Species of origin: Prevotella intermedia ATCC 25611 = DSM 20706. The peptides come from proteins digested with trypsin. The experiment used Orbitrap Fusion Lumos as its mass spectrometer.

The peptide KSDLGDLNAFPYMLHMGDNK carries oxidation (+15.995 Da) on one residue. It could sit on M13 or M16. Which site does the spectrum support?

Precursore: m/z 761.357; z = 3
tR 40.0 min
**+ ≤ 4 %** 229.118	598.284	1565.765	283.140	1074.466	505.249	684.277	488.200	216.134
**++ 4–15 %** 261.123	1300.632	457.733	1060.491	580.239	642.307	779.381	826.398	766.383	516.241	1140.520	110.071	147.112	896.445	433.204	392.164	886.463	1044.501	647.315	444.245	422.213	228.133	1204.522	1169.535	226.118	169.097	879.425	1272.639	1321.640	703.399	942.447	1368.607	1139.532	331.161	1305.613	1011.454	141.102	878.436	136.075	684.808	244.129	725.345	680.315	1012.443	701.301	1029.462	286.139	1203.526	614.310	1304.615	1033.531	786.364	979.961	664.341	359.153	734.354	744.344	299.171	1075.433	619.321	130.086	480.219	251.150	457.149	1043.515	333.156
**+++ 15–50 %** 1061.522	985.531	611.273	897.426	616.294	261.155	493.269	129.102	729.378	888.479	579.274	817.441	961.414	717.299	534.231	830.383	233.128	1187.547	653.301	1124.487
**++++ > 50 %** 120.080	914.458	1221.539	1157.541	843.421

Localization to M16 is in line with y5 at 580.239, y6 at 717.299 and y7 at 830.383; localization to M13 is not. The site turns out to be M16: KSDLGDLNAFPYMLHM(ox)GDNK.

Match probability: 99%
Peak labels:
110.071 imm. H
120.080 imm. F
129.102 y1-H2O
130.086 y1-NH3
136.075 imm. Y
147.112 y1
216.134 b2
228.133 int. LN
229.118 int. DL
233.128 int. PY-CO
244.129 y2-NH3
251.150 int. LH
261.123 int. PY
261.155 y2
286.139 int. DLG
299.171 int. LNA
331.161 b3
333.156 int. NAF
359.153 y6^2
392.164 int. PYM
422.213 b8^2
433.204 y4
444.245 b4
457.149 int. HM(ox)GD
457.733 b9^2
505.249 int. PYML
516.241 y5-CH4SO
579.274 y10-CH4SO^2
580.239 y5
598.284 b6-H2O
611.273 y10^2
616.294 b6
642.307 int. PYMLH
653.301 y6-CH4SO
684.808 y11^2
717.299 y6
729.378 b7
766.383 y7-CH4SO
826.398 b8-NH3
830.383 y7
843.421 b8
886.463 a9
896.445 b9-H2O
897.426 b9-NH3
914.458 b9
961.414 y8
1011.454 b18^2
1033.531 a10
1043.515 b10-H2O
1044.501 b10-NH3
1060.491 y9-CH4SO
1061.522 b10
1124.487 y9
1157.541 y10-CH4SO
1203.526 y10-H2O
1204.522 y10-NH3
1221.539 y10
1304.615 b12-NH3
1305.613 b12-NH3 13C
1321.640 b12
1368.607 y11
1565.765 b14